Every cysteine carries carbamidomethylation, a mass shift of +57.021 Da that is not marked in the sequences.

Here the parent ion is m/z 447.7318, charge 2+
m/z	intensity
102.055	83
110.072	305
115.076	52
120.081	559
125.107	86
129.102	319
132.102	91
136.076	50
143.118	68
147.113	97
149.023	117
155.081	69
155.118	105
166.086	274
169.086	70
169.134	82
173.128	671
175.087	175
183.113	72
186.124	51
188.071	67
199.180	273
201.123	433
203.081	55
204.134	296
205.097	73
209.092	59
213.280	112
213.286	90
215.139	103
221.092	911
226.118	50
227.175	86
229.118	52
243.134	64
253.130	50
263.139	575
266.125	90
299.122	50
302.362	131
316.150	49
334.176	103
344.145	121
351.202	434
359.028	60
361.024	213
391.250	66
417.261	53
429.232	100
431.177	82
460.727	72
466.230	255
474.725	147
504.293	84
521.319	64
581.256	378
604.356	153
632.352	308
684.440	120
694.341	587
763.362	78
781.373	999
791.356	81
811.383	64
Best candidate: LSLDDFGK
Probability: 99%
Other candidates: none
Precursor error: -0.4 ppm
Backbone bonds with an ion: 7 of 7
Precursor neutral mass: 893.449 Da
Fragment matches:
- y7, 781.373
- a2, 173.128
- y6, 694.341
- F immonium, 120.081
- y3, 351.202
- b2, 201.123
- y5, 581.256
- y1-H2O, 129.102
- y2, 204.134
- y4, 466.230
- int LDD, 344.145
- y3-NH3, 334.176
- b4, 429.232
- y1, 147.113
- int SLDD, 431.177
- y7-H2O, 763.362
- int FG, 205.097
- b2-H2O, 183.113
- int LD, 229.118
- y2-H2O, 186.124
- int SLD, 316.150

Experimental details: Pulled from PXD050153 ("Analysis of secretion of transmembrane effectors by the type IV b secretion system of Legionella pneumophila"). The sample under study is from Legionella pneumophila. The peptides come from proteins digested with trypsin. Spectra were acquired by HCD fragmentation; the instrument was Q Exactive.